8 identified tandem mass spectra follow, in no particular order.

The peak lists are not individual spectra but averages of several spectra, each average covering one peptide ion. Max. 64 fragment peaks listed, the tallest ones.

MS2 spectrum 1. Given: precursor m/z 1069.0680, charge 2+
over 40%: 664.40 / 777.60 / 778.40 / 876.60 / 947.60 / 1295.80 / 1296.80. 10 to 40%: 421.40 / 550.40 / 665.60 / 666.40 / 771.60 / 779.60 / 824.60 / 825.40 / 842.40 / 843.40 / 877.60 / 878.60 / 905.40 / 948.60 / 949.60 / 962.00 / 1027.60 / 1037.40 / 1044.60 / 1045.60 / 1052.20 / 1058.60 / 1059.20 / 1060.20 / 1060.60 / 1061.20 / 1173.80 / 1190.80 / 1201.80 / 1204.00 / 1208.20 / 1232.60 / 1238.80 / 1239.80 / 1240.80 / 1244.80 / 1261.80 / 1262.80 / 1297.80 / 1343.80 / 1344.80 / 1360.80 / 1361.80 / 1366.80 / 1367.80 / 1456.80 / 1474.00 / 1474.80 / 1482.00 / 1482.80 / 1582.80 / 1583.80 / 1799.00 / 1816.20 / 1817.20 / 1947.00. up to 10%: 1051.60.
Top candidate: TLLNLTDAGYQAVLNEVFR (confidence 0.99)
PTMs: none | Matched intensity: 67%
Peak assignments: 777.60 is y_6, 664.40 is y_5, 778.40 is y_6 M+1, 1295.80 is y_11, 876.60 is y_7, 947.60 is y_8, 1296.80 is y_11 M+1, 1366.80 is y_12, 948.60 is y_8 M+1, 1060.20 is prec-18(2+), 1360.80 is b_13, 1474.00 is b_14, 550.40 is y_4, 1361.80 is b_13 M+1, 1261.80 is b_12, 1582.80 is y_14, 1367.80 is y_12 M+1, 1343.80 is b_13-17, 1244.80 is b_12-17, 1344.80 is b_13-17 M+1, 1190.80 is b_11, 1045.60 is b_10-17, 1583.80 is y_14 M+1, 1238.80 is y_10, 1044.60 is b_10-18, 665.60 is y_5 M+1, 1239.80 is y_10 M+1, 1456.80 is b_14-17, 824.60 is b_8-18, 1474.80 is b_14 M+1, 771.60 is b_7, 421.40 is y_3, 1799.00 is b_17-17, 1262.80 is b_12 M+1, 877.60 is y_7 M+1, 962.00 is y_17(2+)

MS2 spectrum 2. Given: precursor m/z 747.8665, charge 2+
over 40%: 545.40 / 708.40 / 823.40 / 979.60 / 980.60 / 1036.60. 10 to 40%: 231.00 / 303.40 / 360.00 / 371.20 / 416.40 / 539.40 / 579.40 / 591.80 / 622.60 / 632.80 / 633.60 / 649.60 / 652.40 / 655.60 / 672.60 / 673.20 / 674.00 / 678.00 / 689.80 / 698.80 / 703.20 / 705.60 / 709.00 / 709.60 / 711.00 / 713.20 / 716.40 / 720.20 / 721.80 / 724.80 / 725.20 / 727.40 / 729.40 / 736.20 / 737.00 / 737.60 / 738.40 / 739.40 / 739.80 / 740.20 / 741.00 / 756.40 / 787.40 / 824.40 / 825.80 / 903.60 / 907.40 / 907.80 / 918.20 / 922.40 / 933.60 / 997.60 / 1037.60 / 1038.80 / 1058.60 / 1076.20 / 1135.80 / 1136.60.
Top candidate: VMEVGGVDYEIQR (confidence 0.99)
PTMs: none | Matched intensity: 31%
Peak assignments: 823.40 is y_6, 1036.60 is y_9, 979.60 is y_8, 545.40 is y_4, 708.40 is y_5, 824.40 is y_6 M+1, 1037.60 is y_9 M+1, 1135.80 is y_10, 922.40 is y_7, 416.40 is y_3, 787.40 is b_8, 303.40 is y_2

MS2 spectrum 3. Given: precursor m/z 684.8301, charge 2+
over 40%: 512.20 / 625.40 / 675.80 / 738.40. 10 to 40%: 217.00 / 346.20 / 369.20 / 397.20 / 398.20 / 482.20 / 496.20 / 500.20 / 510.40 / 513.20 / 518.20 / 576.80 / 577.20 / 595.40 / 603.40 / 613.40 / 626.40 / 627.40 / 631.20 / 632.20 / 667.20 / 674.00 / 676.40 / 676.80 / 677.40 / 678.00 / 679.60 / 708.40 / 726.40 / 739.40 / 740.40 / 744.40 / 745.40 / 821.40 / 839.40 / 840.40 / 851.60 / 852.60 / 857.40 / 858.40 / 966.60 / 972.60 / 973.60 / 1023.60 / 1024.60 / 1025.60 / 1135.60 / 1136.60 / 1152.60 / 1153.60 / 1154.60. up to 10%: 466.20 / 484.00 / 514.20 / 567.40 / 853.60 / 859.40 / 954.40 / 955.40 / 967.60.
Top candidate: TDEGDILLDYSK (confidence 0.99)
PTMs: none | Matched intensity: 71%
Peak assignments: 738.40 is y_6, 512.20 is y_4, 625.40 is y_5, 675.80 is prec-18(2+), 739.40 is y_6 M+1, 1023.60 is y_9, 397.20 is y_3, 851.60 is y_7, 1152.60 is y_10, 857.40 is b_8, 626.40 is y_5 M+1, 631.20 is b_6, 744.40 is b_7, 513.20 is y_4 M+1, 839.40 is b_8-18, 1153.60 is y_10 M+1, 1024.60 is y_9 M+1, 726.40 is b_7-18, 500.20 is b_5-18, 852.60 is y_7 M+1, 518.20 is b_5, 1135.60 is b_10 or y_10-17, 972.60 is b_9, 966.60 is y_8, 840.40 is b_8-18 M+1, 858.40 is b_8 M+1, 576.80 is y_10(2+), 745.40 is b_7 M+1, 632.20 is b_6 M+1, 973.60 is b_9 M+1, 398.20 is y_3 M+1, 346.20 is b_3, 967.60 is y_8 M+1, 484.00 is y_8(2+), 954.40 is b_9-18

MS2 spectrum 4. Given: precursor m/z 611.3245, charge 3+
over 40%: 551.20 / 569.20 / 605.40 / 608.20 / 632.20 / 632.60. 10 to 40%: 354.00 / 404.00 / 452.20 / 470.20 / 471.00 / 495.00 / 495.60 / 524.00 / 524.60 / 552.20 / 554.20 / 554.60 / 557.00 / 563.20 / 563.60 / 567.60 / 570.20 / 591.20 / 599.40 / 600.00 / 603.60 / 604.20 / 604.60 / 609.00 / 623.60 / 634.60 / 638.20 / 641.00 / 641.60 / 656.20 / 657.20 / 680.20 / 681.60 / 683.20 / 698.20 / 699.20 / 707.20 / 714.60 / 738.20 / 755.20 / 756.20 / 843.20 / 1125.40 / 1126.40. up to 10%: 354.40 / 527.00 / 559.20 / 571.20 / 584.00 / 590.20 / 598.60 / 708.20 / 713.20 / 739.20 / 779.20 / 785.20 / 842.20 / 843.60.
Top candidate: VGSIIVESGPWVGFEQK (confidence 0.99)
PTMs: none | Matched intensity: 54%
Peak assignments: 632.20 is y_11(2+), 608.20 is y_5, 569.20 is b_6, 605.40 is prec-18(3+), 551.20 is y_4, 681.60 is y_12(2+), 567.60 is y_10(2+), 470.20 is b_5, 570.20 is b_6 M+1, 698.20 is b_7, 495.60 is y_8(2+), 1125.40 is b_11, 552.20 is y_4 M+1, 738.20 is y_13(2+), 452.20 is b_5-18, 707.20 is y_6, 699.20 is b_7 M+1, 1126.40 is b_11 M+1, 591.20 is y_5-17, 563.20 is b_11(2+), 404.00 is y_3, 843.60 is b_16(2+), 590.20 is y_5-18, 779.20 is b_15(2+)

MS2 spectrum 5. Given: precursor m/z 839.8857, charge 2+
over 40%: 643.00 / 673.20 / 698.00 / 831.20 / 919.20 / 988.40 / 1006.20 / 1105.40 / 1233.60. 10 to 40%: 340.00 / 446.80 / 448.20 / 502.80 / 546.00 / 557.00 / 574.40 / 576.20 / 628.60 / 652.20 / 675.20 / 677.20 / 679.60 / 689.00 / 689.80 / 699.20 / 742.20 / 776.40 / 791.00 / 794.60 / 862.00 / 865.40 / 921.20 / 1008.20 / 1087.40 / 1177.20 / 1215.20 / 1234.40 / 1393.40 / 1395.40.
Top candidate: VWC(+57.02)GAVSGGQTEYHK (confidence 0.99)
PTMs: carbamidomethylation on C3 | Matched intensity: 50%
Peak assignments: 1006.20 is y_9, 1233.60 is y_12, 919.20 is y_8, 673.20 is b_6, 1105.40 is y_10, 831.20 is prec-18(2+), 576.20 is y_4, 677.20 is y_5, 574.40 is b_5, 1234.40 is y_12 M+1, 502.80 is b_4, 742.20 is b_7-18, 546.00 is a_5, 1395.40 is b_13, 1393.40 is y_13

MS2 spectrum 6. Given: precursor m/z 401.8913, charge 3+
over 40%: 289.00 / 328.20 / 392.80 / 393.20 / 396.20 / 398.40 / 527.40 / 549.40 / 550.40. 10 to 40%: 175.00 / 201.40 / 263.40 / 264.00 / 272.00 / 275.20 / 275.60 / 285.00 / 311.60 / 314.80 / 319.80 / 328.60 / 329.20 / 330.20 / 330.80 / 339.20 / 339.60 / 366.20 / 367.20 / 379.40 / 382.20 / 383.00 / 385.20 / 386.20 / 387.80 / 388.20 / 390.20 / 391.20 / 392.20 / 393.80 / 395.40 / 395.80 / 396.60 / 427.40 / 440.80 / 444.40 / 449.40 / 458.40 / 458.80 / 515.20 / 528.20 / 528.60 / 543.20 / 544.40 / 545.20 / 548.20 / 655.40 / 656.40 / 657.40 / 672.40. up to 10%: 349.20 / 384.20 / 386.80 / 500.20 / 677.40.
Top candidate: RAGLEQFINR (confidence 0.99)
PTMs: none | Matched intensity: 40%
Peak assignments: 549.40 is y_4, 328.20 is b_6(2+), 527.40 is b_5, 398.40 is b_4, 550.40 is y_4 M+1, 396.20 is prec-18(3+), 289.00 is y_2, 392.80 is b_7-18(2+), 275.20 is y_4(2+), 655.40 is b_6, 458.40 is b_8(2+), 339.20 is y_5(2+), 677.40 is y_5

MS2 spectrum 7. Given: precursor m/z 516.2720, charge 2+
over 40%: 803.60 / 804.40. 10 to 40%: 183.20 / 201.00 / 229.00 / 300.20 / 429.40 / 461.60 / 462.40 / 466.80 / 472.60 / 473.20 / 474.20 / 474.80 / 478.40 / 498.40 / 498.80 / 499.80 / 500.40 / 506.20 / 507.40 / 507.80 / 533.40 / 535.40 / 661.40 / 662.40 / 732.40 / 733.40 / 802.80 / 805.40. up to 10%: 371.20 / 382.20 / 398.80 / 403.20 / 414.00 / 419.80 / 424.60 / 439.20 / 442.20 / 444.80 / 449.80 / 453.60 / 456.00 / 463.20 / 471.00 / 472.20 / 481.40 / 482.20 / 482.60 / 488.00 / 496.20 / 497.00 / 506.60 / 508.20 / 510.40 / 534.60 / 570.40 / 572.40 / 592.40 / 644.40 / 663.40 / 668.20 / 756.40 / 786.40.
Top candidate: VEAAQASVEK (confidence 0.99)
PTMs: none | Matched intensity: 42%
Peak assignments: 803.60 is y_8, 804.40 is y_8 M+1, 533.40 is y_5, 229.00 is b_2, 462.40 is y_4, 732.40 is y_7, 661.40 is y_6, 300.20 is b_3, 466.80 is y_9(2+), 662.40 is y_6 M+1, 482.20 is b_5-17, 786.40 is y_8-17, 371.20 is b_4, 463.20 is y_4 M+1, 756.40 is b_8, 644.40 is y_6-17, 534.60 is y_5 M+1, 570.40 is b_6

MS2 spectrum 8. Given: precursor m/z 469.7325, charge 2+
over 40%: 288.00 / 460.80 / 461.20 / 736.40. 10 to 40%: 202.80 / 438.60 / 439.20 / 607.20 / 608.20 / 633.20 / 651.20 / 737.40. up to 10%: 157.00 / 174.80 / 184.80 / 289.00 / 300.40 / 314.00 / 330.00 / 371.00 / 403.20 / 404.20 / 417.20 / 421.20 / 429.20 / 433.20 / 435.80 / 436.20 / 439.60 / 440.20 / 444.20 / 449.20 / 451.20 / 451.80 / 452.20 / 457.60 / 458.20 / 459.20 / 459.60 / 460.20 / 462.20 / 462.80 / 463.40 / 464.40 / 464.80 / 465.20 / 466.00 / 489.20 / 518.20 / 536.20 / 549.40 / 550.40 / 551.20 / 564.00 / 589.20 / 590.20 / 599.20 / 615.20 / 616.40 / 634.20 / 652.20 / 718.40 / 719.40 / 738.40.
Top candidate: TTEGFDIR (confidence 0.99)
PTMs: none | Matched intensity: 55%
Peak assignments: 460.80 is prec-18(2+), 736.40 is y_6, 288.00 is y_2, 737.40 is y_6 M+1, 607.20 is y_5, 651.20 is b_6, 633.20 is b_6-18, 202.80 is b_2, 314.00 is b_3-18, 174.80 is y_1 or a_2, 403.20 is y_3, 652.20 is b_6 M+1, 589.20 is y_5-18, 634.20 is b_6-18 M+1, 536.20 is b_5, 157.00 is y_1-18, 371.00 is b_4-18, 518.20 is b_5-18

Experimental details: The sample was prepared from Danio rerio. Fragmented using CID. Fragment m/z values are accurate only to about 0.5.